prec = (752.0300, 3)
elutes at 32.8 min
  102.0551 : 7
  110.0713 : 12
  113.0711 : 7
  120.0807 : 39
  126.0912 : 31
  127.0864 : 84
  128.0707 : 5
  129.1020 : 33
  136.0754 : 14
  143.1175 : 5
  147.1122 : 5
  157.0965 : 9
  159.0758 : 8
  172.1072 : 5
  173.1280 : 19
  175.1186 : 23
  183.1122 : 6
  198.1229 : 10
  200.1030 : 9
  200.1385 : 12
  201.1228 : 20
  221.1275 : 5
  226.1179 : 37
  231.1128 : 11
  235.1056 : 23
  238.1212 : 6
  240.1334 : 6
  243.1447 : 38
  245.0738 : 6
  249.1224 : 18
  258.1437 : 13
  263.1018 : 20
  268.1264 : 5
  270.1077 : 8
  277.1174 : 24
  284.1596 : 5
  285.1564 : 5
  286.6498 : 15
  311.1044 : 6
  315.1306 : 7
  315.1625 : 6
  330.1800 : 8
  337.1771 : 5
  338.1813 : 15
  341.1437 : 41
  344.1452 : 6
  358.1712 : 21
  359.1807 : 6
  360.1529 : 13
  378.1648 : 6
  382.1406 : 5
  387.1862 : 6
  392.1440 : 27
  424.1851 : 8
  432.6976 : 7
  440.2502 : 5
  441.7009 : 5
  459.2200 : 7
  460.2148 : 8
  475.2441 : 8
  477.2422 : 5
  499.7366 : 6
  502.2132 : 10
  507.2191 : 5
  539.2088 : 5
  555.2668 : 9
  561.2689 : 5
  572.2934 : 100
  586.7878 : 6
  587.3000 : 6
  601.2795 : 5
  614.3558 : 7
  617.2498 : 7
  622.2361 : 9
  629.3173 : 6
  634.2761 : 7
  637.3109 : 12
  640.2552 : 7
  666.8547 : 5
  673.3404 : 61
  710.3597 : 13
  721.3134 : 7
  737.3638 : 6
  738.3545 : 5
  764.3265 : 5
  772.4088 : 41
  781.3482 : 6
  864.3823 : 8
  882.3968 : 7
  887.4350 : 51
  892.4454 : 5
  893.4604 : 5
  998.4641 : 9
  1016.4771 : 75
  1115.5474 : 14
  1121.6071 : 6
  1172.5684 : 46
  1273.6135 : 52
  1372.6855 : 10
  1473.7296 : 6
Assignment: AK[+43.0058]DFEFTVTGVEDVTPHYR [possible, 60%] or [+43.0058]-AKDFEFTVTGVEDVTPHYR [unlikely, 30%]
Precursor neutral mass: 2253.068 Da
Identified fragments (top candidate): y1 175.1186, y2 338.1813, y3 475.2441, y3²⁺ 238.1212, y4 572.2934, y4²⁺ 286.6498, y5 673.3404, y5²⁺ 337.1771, y6 772.4088, y7 887.4350, y8 1016.4771, y9 1115.5474, y10 1172.5684, y10²⁺ 586.7878, y11 1273.6135, y11²⁺ 637.3109, y12 1372.6855, y13 1473.7296, y13²⁺ 737.3638, b2 243.1447, b3 358.1712, b5 634.2761, b6 781.3482, b7 882.3968, b7²⁺ 441.7009, y4-NH3 555.2668, y8-H2O 998.4641, y8-H2O²⁺ 499.7366, b2-NH3 226.1179, b2-H2O²⁺ 113.0711, b3-NH3 341.1437, b5-NH3 617.2498, b6-NH3 764.3265, b7-H2O 864.3823, b7-H2O²⁺ 432.6976, b10-H2O²⁺ 561.2689, a3 330.1800, int. GV-CO 129.1020, int. GV 157.0965, int. TG 159.0758, int. TV-CO 173.1280, int. TV-H2O 183.1122, int. TV 201.1228, int. FT-CO 221.1275, int. FT-H2O 231.1128, int. DF-CO 235.1056, int. VTG-H2O 240.1334, int. ED 245.0738, int. FT 249.1224, int. VTG 258.1437, int. DF 263.1018, int. FE 277.1174, int. VED 344.1452, int. EFT-H2O 360.1529, int. EFT 378.1648, int. TGVE 387.1862, int. DFE 392.1440, int. FEF 424.1851, int. DFEF 539.2088, immonium E 102.0551, immonium H 110.0713, immonium F 120.0807, immonium Y 136.0754

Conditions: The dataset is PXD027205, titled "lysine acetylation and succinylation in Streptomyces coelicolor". Taxon: Streptomyces coelicolor. Mycelium from TSB with 50 mM glucose was lysed in urea buffer with deacetylase inhibitors, TCA-precipitated and trypsin-digested. Acetyl- or succinyl-lysine peptides were enriched with antibody beads and run by nanoLC-MS/MS, data-dependent top 20, on a Q Exactive Orbitrap. The protein sample was treated with trypsin for digestion. Fragmentation: HCD; instrument: Q Exactive HF-X.